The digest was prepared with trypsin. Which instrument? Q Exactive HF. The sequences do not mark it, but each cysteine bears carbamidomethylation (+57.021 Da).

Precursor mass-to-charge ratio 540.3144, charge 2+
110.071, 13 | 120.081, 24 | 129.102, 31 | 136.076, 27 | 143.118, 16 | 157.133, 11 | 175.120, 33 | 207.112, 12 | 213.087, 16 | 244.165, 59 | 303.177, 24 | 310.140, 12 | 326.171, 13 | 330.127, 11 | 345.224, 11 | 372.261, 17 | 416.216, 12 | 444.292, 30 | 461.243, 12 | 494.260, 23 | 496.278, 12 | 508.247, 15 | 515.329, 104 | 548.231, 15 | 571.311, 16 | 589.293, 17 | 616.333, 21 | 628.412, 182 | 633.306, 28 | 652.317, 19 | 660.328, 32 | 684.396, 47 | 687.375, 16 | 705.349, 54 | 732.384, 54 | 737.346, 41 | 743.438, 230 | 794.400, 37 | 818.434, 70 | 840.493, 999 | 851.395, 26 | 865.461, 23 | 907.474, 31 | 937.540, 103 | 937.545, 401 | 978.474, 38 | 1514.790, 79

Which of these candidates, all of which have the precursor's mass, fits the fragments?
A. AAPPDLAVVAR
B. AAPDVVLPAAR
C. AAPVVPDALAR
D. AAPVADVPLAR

A - AAPPDLAVVAR. Match counts for b and y ions: 8 for A, 3 for B, 3 for C and 3 for D.

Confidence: 0.99
Peak annotations:
y(1) 175.120
int. PD 213.087
int. PPD 310.140
int. PDL 326.171
y(3) 345.224
y(4) 444.292
int. PPDLA 494.260
y(10)-17^2+ 496.278
y(5) 515.329
y(6) 628.412
y(7) 743.438
y(8) 840.493
y(9) 937.545